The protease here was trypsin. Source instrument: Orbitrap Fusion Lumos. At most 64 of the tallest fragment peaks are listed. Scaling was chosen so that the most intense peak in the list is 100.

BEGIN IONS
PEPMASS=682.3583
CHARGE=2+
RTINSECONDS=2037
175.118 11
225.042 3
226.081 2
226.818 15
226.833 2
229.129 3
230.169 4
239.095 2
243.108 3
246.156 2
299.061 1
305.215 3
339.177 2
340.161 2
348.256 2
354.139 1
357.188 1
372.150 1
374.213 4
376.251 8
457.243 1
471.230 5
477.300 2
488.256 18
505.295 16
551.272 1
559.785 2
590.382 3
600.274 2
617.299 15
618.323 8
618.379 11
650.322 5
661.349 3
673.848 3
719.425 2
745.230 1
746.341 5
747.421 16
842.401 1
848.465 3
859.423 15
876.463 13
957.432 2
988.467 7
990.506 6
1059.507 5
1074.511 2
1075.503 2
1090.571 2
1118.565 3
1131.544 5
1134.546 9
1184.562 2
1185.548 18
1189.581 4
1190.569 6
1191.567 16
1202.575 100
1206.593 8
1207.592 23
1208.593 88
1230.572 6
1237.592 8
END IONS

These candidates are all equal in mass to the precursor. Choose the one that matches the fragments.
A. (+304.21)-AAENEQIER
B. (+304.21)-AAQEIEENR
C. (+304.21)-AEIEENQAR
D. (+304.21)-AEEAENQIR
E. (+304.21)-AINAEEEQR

Final answer: C, (+304.21)-AEIEENQAR.

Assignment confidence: 99%
Ions assigned: 488.256: y4; 747.421: b4; 505.295: b2; 617.299: y5; 859.423: y7; 876.463: b5; 618.379: b3; 175.118: y1; 376.251: b1; 988.467: y8; 990.506: b6; 746.341: y6; 471.230: y4-17; 374.213: y3; 673.848: prec-17(2+); 1118.565: b7; 848.465: a5; 305.215: intact tag; 229.129: y2-17; 590.382: a3; 246.156: y2; 348.256: a1; 719.425: a4; 600.274: y5-17; 1090.571: a7; 477.300: a2; 372.150: internal-ENQ; 357.188: y3-17; 354.139: internal-ENQ-18; 842.401: y7-17